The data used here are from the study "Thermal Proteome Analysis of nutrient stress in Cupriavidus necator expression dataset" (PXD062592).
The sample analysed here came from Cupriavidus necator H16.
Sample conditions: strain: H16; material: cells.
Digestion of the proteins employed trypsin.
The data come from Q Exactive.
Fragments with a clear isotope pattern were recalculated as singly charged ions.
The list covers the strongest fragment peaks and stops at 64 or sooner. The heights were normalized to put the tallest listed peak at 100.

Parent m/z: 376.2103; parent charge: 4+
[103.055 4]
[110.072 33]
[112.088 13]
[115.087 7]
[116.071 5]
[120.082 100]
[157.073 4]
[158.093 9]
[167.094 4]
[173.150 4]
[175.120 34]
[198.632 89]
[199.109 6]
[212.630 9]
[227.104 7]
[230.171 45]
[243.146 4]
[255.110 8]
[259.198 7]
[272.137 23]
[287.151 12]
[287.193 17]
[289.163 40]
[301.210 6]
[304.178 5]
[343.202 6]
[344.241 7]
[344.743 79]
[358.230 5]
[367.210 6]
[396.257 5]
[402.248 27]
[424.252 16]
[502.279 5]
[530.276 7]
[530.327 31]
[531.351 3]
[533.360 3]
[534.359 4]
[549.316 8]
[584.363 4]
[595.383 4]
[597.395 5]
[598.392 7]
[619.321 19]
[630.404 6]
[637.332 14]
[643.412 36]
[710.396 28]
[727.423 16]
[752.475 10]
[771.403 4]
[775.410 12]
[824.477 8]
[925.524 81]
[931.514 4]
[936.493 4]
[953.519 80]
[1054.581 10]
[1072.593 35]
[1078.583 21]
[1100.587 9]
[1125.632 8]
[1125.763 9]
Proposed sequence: [TMT6plex]-GHFRPEFLNR
Chance of being right: 0.99
Alternatives: n/a
Modified residues: a TMT 6/10/11-plex tag on the N-terminus; Calculated mass: 1500.8153 Da; Share of listed intensity explained: 62%; Cleavages seen: 9 of 9; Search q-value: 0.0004; Source protein: ATP-dependent Clp protease ATP-binding subunit (clpC2, Q0K1F3); Location: 779-788; Protein's organism: Cupriavidus necator; Residues the ladder does not order: none
Ion assignments: {"175.120": "y1", "289.163": "y2", "402.248": "y3", "549.316": "y4", "775.410": "y6", "931.514": "y7", "1078.583": "y8", "287.193": "b1", "424.252": "b2", "212.630": "b2^2", "727.423": "b4", "243.146": "b4^3", "824.477": "b5", "953.519": "b6", "1100.587": "b7", "158.093": "y1-NH3", "272.137": "y2-NH3", "710.396": "b4-NH3", "936.493": "b6-NH3", "259.198": "a1", "396.257": "a2", "925.524": "a6", "1072.593": "a7", "199.109": "int(PE-CO)", "227.104": "int(PE)", "304.178": "int(FR)", "530.276": "int(FRPE)", "110.072": "immonium H", "112.088": "immonium R-NH3", "120.082": "immonium F", "230.171": "intact tag"}